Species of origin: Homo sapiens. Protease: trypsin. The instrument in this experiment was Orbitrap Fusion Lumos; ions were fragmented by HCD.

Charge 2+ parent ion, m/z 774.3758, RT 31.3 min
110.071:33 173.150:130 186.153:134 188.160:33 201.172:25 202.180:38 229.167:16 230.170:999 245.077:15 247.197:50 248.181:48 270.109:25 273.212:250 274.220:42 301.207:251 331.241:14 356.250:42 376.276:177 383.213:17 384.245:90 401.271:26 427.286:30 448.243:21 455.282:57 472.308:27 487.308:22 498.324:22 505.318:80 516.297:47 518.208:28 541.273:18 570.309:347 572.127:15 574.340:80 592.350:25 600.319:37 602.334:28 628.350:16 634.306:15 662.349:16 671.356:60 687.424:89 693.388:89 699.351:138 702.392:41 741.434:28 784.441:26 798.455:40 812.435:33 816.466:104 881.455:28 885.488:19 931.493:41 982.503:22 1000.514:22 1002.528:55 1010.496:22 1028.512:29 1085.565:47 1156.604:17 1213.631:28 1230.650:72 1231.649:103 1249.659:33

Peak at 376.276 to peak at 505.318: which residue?
The interval measures 129.042 and matches glutamate (E), residue mass 129.043.

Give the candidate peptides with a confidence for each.
[TMT6plex]-AM[Oxidation]ADELS[Phospho]EK[TMT6plex] (prob. 99%)

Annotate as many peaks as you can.
y1 376.276 | y2 505.318 | b1 301.207 | b2 448.243 | b4 634.306 | y2-H2O 487.308 | y3-H3PO4 574.340 | y4-H3PO4 687.424 | y5-H3PO4 816.466 | y6-H3PO4 931.493 | y7-H3PO4 1002.528 | b2-CH4SO 384.245 | b3-CH4SO 455.282 | b4-CH4SO 570.309 | b5-CH4SO 699.351 | b6-CH4SO 812.435 | a1 273.212 | cleaved tag 230.170